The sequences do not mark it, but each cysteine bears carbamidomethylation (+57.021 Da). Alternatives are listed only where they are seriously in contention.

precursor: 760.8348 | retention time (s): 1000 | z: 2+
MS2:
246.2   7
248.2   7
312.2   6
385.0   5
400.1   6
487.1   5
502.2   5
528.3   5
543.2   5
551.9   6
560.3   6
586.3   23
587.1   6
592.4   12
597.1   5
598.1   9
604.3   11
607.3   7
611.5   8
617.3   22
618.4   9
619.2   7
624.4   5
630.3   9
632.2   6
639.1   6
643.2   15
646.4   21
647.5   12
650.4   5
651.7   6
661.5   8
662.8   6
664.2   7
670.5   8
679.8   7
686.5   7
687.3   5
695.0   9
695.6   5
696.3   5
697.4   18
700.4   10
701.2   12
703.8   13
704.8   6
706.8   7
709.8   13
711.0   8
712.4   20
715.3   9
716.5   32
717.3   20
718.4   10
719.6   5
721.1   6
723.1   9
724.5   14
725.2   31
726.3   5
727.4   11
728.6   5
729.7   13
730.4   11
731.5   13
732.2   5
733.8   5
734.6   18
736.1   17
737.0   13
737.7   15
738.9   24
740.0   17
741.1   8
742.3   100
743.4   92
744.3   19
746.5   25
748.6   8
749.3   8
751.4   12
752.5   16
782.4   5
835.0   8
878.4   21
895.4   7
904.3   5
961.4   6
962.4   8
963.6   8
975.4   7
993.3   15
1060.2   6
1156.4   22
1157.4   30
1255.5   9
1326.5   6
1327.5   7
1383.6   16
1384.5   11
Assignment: HGAVYDTCGPGCVK
Probability correct: 90%
Chemical formula: C63H97N19O21S2; Monoisotopic mass: 1519.6548 Da; Error: +0.2 ppm; Cleavages seen: 9 of 13; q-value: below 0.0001; Protein's organism: Mus musculus
Interpreted peaks: 246.2 -> y2; 248.2 -> b3-H2O; 528.3 -> b5; 543.2 -> y5-NH3; 560.3 -> y5; 617.3 -> y6; 618.4 -> y6 iso1; 643.2 -> b6; 878.4 -> y8; 904.3 -> b8; 961.4 -> b9; 975.4 -> y9-H2O; 993.3 -> y9; 1156.4 -> y10; 1255.5 -> y11; 1326.5 -> y12; 1383.6 -> y13; 1384.5 -> y13 iso1

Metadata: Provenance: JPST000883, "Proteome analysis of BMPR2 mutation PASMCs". Species sampled: Mus musculus. Experimental condition: material: pulmonary artery smooth muscle cells; treatment: hypoxia. Protease for the digest: trypsin. These spectra were measured on Orbitrap Fusion ETD. Fragment m/z values are accurate only to about 0.5.